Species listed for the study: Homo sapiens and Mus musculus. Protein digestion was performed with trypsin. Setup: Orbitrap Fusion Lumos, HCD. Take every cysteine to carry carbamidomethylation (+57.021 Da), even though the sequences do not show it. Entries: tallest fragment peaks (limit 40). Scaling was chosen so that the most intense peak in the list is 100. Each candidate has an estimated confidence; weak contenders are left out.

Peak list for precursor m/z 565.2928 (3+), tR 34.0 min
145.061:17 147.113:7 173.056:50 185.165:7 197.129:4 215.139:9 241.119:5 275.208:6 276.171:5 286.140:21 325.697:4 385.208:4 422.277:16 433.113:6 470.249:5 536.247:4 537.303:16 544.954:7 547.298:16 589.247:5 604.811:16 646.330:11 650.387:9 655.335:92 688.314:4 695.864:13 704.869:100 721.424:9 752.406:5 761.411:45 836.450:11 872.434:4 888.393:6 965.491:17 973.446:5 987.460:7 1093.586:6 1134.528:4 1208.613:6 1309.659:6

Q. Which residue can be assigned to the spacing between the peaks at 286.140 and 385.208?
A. Spacing 99.068 -> valine (V), residue mass 99.068.

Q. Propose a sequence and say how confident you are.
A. [Carbamyl]-EIVTDKEDALDFKK 90%

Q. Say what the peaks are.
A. 147.113 y1, 275.208 y2, 422.277 y3, 537.303 y4, 650.387 y5, 325.697 y5²⁺, 721.424 y6, 836.450 y7, 965.491 y8, 1093.586 y9, 547.298 y9²⁺, 1208.613 y10, 604.811 y10²⁺, 1309.659 y11, 655.335 y11²⁺, 704.869 y12²⁺, 470.249 y12³⁺, 761.411 y13²⁺, 173.056 b1, 286.140 b2, 385.208 b3, 973.446 b8, 646.330 y11-H2O²⁺, 695.864 y12-H2O²⁺, 752.406 y13-H2O²⁺, 145.061 a1, 276.171 FK internal